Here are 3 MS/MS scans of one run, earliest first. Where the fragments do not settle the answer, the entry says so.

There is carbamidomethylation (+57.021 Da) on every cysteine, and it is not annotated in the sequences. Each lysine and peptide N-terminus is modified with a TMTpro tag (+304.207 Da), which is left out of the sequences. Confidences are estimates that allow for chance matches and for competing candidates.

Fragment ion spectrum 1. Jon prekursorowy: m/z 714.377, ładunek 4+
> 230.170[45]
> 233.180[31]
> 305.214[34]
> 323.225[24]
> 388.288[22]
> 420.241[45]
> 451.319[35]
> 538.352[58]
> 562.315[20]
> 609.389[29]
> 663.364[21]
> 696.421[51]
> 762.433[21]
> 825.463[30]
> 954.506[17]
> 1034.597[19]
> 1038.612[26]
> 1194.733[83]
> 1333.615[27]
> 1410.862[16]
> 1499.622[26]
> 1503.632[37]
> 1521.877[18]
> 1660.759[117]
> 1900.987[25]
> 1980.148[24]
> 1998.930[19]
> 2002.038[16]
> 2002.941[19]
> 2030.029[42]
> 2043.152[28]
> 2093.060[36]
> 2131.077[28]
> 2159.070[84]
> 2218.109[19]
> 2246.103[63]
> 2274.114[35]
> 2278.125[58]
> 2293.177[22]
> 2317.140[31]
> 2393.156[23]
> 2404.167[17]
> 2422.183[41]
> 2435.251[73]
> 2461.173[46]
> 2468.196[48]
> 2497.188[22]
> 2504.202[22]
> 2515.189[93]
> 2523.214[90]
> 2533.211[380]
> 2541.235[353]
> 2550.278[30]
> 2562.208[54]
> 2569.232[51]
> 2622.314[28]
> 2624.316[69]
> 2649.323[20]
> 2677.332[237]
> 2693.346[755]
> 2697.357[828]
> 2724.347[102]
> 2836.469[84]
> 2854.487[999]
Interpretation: DAATVKPTENNEEESASK plus a sodium ion in place of a proton (+21.982 Da), site not determined (90%)
Fragment annotation:
> 230.170[45] = unknown
> 233.180[31] = unknown
> 305.214[34] = intact tag
> 323.225[24] = unknown
> 388.288[22] = unknown
> 420.241[45] = b1
> 451.319[35] = y1
> 538.352[58] = y2
> 562.315[20] = b3
> 609.389[29] = y3
> 663.364[21] = b4
> 696.421[51] = y4
> 762.433[21] = b5
> 825.463[30] = y5
> 954.506[17] = y6
> 1034.597[19] = unknown
> 1038.612[26] = unknown
> 1194.733[83] = b6
> 1333.615[27] = y9
> 1410.862[16] = unknown
> 1499.622[26] = unknown
> 1503.632[37] = unknown
> 1521.877[18] = b9
> 1660.759[117] = y12
> 1900.987[25] = b12
> 1980.148[24] = unknown
> 1998.930[19] = unknown
> 2002.038[16] = a13
> 2002.941[19] = unknown
> 2030.029[42] = b13
> 2043.152[28] = unknown
> 2093.060[36] = y13
> 2131.077[28] = a14
> 2159.070[84] = b14
> 2218.109[19] = a15
> 2246.103[63] = b15
> 2274.114[35] = unknown
> 2278.125[58] = unknown
> 2293.177[22] = y15
> 2317.140[31] = b16
> 2393.156[23] = unknown
> 2404.167[17] = b17
> 2422.183[41] = unknown
> 2435.251[73] = y17
> 2461.173[46] = unknown
> 2468.196[48] = unknown
> 2497.188[22] = unknown
> 2504.202[22] = unknown
> 2515.189[93] = unknown
> 2523.214[90] = unknown
> 2533.211[380] = unknown
> 2541.235[353] = unknown
> 2550.278[30] = unknown
> 2562.208[54] = unknown
> 2569.232[51] = unknown
> 2622.314[28] = unknown
> 2624.316[69] = unknown
> 2649.323[20] = unknown
> 2677.332[237] = unknown
> 2693.346[755] = unknown
> 2697.357[828] = unknown
> 2724.347[102] = unknown
> 2836.469[84] = unknown
> 2854.487[999] = prec

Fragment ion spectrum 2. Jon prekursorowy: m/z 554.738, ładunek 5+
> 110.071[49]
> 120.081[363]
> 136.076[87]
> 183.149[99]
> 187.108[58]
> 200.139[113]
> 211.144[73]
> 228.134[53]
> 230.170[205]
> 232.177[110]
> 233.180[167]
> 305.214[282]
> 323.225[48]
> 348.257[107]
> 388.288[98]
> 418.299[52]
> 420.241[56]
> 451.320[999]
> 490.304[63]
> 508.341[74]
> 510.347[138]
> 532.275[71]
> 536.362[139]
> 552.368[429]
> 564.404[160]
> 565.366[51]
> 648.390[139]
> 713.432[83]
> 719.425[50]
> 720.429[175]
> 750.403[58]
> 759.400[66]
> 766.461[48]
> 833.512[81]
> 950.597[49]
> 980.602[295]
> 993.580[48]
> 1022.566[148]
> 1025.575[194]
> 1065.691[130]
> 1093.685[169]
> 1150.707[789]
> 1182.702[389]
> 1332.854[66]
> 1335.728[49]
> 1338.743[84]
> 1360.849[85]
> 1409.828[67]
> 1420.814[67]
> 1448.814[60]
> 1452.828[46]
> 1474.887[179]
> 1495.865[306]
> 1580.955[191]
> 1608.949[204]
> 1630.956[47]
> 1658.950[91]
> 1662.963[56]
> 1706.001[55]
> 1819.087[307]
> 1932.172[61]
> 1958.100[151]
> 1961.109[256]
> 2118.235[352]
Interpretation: unknown

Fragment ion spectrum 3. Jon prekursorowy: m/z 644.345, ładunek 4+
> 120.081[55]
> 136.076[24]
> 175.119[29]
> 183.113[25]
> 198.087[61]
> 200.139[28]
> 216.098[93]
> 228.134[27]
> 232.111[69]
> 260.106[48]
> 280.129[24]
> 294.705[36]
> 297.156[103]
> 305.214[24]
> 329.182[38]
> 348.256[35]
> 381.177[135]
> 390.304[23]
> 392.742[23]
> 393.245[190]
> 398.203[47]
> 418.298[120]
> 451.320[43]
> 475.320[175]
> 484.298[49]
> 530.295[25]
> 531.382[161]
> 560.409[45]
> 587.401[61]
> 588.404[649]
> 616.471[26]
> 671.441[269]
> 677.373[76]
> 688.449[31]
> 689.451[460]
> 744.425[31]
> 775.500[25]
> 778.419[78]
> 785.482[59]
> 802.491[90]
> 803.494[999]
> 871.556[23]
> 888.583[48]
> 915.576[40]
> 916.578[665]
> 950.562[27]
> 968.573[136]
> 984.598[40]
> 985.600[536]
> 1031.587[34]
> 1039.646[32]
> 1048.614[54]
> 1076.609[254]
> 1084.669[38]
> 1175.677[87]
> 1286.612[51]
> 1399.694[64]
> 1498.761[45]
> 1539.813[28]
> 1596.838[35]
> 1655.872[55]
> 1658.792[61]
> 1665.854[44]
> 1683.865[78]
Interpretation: LGITNLCVIGGDGSLTGANLFR with a sodium ion in place of a proton (+21.982 Da); the site is not settled (90%)
Fragment annotation:
> 120.081[55] = F immonium
> 136.076[24] = unknown
> 175.119[29] = y1
> 183.113[25] = unknown
> 198.087[61] = int. TN-H2O
> 200.139[28] = int. NL-CO
> 216.098[93] = int. TN
> 228.134[27] = int. NL
> 232.111[69] = int. CV-CO
> 260.106[48] = int. CV
> 280.129[24] = unknown
> 294.705[36] = unknown
> 297.156[103] = unknown
> 305.214[24] = intact tag
> 329.182[38] = int. ITN
> 348.256[35] = unknown
> 381.177[135] = unknown
> 390.304[23] = a1
> 392.742[23] = unknown
> 393.245[190] = unknown
> 398.203[47] = unknown
> 418.298[120] = b1
> 451.320[43] = unknown
> 475.320[175] = b2
> 484.298[49] = unknown
> 530.295[25] = unknown
> 531.382[161] = unknown
> 560.409[45] = a3
> 587.401[61] = unknown
> 588.404[649] = b3
> 616.471[26] = unknown
> 671.441[269] = b4-H2O
> 677.373[76] = y6
> 688.449[31] = unknown
> 689.451[460] = b4
> 744.425[31] = unknown
> 775.500[25] = a5
> 778.419[78] = y7
> 785.482[59] = b5-H2O
> 802.491[90] = unknown
> 803.494[999] = b5
> 871.556[23] = unknown
> 888.583[48] = a6
> 915.576[40] = unknown
> 916.578[665] = b6
> 950.562[27] = unknown
> 968.573[136] = unknown
> 984.598[40] = unknown
> 985.600[536] = unknown
> 1031.587[34] = unknown
> 1039.646[32] = unknown
> 1048.614[54] = a7
> 1076.609[254] = b7
> 1084.669[38] = unknown
> 1175.677[87] = b8
> 1286.612[51] = y13
> 1399.694[64] = y14
> 1498.761[45] = y15
> 1539.813[28] = b12
> 1596.838[35] = b13
> 1655.872[55] = a14
> 1658.792[61] = y16
> 1665.854[44] = b14-H2O
> 1683.865[78] = b14

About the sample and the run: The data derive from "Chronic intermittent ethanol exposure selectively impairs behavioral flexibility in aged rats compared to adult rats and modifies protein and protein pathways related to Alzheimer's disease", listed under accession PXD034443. Species: Rattus norvegicus. The sample: material: hippocampus; time: aged (70 weeks old at start); tmt mix: ethanol gavage and water gavage rats; fraction: 18. Digest: trypsin. Note that the instrument was Q Exactive HF.